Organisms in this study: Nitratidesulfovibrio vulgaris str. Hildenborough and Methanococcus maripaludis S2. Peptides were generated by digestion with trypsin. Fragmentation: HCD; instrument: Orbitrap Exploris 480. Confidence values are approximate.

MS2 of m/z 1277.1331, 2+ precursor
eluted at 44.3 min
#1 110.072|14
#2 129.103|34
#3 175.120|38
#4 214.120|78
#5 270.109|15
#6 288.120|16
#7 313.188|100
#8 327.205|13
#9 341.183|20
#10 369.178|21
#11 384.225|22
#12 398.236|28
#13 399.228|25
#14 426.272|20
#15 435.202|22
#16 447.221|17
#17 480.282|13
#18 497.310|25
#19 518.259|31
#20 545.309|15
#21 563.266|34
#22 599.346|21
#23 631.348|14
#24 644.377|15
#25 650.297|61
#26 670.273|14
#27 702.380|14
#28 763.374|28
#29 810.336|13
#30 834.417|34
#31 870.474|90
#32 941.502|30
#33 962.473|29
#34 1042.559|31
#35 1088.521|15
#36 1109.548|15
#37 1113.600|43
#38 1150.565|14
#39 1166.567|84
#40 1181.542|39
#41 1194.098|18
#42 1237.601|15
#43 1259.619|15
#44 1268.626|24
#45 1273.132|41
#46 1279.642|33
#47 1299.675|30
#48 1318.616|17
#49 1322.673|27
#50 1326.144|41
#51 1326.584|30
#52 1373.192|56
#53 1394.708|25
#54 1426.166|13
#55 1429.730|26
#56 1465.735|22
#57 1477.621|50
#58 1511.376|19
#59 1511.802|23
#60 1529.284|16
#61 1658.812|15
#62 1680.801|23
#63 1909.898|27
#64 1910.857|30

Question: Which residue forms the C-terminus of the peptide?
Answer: R = arginine.

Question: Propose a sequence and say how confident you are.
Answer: VNVIAFGGDGGTADIGFQALSGAMER
Posterior probability: 0.99

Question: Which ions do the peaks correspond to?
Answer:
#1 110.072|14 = unassigned
#2 129.103|34 = unassigned
#3 175.120|38 = y1
#4 214.120|78 = b2
#5 270.109|15 = int TAD-H2O
#6 288.120|16 = int TAD
#7 313.188|100 = b3
#8 327.205|13 = int NVI
#9 341.183|20 = unassigned
#10 369.178|21 = unassigned
#11 384.225|22 = unassigned
#12 398.236|28 = unassigned
#13 399.228|25 = unassigned
#14 426.272|20 = b4
#15 435.202|22 = y3
#16 447.221|17 = unassigned
#17 480.282|13 = b5-NH3
#18 497.310|25 = b5
#19 518.259|31 = unassigned
#20 545.309|15 = unassigned
#21 563.266|34 = y5
#22 599.346|21 = unassigned
#23 631.348|14 = unassigned
#24 644.377|15 = b6
#25 650.297|61 = y6
#26 670.273|14 = unassigned
#27 702.380|14 = unassigned
#28 763.374|28 = y7
#29 810.336|13 = unassigned
#30 834.417|34 = y8
#31 870.474|90 = unassigned
#32 941.502|30 = unassigned
#33 962.473|29 = y9
#34 1042.559|31 = unassigned
#35 1088.521|15 = b12
#36 1109.548|15 = y10
#37 1113.600|43 = unassigned
#38 1150.565|14 = unassigned
#39 1166.567|84 = y11
#40 1181.542|39 = unassigned
#41 1194.098|18 = unassigned
#42 1237.601|15 = unassigned
#43 1259.619|15 = unassigned
#44 1268.626|24 = parent-NH3^2
#45 1273.132|41 = unassigned
#46 1279.642|33 = y12
#47 1299.675|30 = unassigned
#48 1318.616|17 = unassigned
#49 1322.673|27 = unassigned
#50 1326.144|41 = unassigned
#51 1326.584|30 = unassigned
#52 1373.192|56 = unassigned
#53 1394.708|25 = unassigned
#54 1426.166|13 = unassigned
#55 1429.730|26 = unassigned
#56 1465.735|22 = y14
#57 1477.621|50 = unassigned
#58 1511.376|19 = unassigned
#59 1511.802|23 = unassigned
#60 1529.284|16 = unassigned
#61 1658.812|15 = unassigned
#62 1680.801|23 = y17
#63 1909.898|27 = y20
#64 1910.857|30 = unassigned